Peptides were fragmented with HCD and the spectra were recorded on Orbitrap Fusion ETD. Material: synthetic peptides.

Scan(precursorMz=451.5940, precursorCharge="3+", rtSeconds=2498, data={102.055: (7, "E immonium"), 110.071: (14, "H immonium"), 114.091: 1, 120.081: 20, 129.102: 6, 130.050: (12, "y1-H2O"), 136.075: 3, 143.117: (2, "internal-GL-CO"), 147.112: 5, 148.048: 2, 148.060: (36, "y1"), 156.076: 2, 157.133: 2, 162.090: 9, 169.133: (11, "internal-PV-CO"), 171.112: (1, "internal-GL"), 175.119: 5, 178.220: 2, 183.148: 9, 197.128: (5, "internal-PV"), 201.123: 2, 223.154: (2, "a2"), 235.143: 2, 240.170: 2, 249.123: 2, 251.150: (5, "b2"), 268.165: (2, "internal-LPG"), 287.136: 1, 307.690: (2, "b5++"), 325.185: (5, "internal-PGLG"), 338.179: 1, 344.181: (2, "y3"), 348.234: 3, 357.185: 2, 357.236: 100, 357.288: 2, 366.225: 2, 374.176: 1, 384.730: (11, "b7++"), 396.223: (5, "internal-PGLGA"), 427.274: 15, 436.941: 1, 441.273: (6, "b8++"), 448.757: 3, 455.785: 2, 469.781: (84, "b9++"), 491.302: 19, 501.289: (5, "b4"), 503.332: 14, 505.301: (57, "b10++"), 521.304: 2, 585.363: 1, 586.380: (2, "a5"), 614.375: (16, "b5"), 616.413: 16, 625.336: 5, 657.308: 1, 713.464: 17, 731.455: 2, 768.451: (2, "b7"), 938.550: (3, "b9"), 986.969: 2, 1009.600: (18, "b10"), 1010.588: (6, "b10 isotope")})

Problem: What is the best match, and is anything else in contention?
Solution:
* HLLHLPGLGAPVE [0.99]

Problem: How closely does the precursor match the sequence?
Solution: The expected m/z is 451.5943, making the error -0.8 ppm.